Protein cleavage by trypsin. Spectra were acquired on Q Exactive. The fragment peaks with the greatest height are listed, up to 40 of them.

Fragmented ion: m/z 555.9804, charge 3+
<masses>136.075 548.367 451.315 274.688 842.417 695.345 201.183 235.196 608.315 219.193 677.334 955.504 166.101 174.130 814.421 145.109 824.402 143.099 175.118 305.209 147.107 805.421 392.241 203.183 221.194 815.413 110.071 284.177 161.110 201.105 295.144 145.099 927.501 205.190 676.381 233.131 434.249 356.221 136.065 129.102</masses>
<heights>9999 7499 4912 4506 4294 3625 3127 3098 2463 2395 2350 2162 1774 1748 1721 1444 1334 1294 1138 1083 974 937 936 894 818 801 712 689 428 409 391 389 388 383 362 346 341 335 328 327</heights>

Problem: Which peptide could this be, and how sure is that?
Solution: (itraq8)-STDSFLYPK(itraq8)
Certainty: 0.99
Next best: nothing close

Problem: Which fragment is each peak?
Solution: 136.075 (imm(Y)), 274.688 (y2++), 305.209 (whole tag), 356.221 (y3++), 392.241 (b1), 451.315 (y1), 548.367 (y2), 608.315 (b3), 677.334 (b4-H2O), 695.345 (b4), 814.421 (a5), 824.402 (b5-H2O), 842.417 (b5), 927.501 (a6), 955.504 (b6)

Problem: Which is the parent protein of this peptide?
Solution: Serotransferrin (B3VQI2), residues 306 to 314; number of other genes with the same peptide: 1.